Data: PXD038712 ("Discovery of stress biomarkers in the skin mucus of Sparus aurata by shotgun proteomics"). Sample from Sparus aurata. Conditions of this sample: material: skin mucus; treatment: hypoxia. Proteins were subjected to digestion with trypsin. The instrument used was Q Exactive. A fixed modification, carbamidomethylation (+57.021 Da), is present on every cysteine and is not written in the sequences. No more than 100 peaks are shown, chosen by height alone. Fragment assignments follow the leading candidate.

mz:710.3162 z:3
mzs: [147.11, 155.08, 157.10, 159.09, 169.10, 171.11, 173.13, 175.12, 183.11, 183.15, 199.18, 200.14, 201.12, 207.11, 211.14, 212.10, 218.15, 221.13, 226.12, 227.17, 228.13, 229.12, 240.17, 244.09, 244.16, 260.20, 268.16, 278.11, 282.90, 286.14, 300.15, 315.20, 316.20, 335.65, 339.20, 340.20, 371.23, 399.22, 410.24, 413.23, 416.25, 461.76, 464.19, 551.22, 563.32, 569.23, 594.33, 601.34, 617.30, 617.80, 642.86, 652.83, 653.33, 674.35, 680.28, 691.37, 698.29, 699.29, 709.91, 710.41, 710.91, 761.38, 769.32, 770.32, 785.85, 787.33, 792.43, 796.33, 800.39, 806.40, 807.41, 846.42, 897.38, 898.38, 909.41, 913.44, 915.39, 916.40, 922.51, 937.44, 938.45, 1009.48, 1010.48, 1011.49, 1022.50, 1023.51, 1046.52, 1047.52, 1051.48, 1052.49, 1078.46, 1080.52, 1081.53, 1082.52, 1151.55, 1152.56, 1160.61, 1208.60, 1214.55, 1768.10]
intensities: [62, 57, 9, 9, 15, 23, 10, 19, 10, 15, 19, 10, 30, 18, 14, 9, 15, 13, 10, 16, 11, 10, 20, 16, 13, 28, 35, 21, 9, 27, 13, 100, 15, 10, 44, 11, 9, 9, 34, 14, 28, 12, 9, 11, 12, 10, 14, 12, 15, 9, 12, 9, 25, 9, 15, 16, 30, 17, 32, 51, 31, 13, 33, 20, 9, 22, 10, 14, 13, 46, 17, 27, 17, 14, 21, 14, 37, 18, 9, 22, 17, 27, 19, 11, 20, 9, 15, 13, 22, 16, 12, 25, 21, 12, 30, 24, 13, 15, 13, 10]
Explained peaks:
315.20	y3
147.11	y1
806.40	y7
915.39	b9
769.32	b8-H2O
698.29	b7-H2O
201.12	y2-NH3
416.25	y4
787.33	b8
1051.48	y9
937.44	y8
770.32	b8-H2O 13C
916.40	b9 13C
897.38	b9-H2O
938.45	y8 13C
807.41	y7 13C
699.29	b7-H2O 13C
691.37	y6
1052.49	y9 13C
316.20	y3 13C
218.15	y2
898.38	b9-H2O 13C
1214.55	y10
563.32	y5
1078.46	b10
551.22	b6-H2O
200.14	y2-H2O
569.23	b6
674.35	y6-NH3
464.19	b5-H2O
399.22	y4-NH3
Matches:
* EGASHSFAQYNMDQFTPAK: 99%
Theoretical neutral mass: 2127.9320 Da
Error: -2.5 ppm
Backbone bonds with an ion: 12 of 18
Protein: F-actin-capping protein subunit alpha (capza1b, A0A671UUU3)
Residues: 54-72
Protein's organism: Sparus aurata
Residues the ladder does not order: E1-S6, F7-A8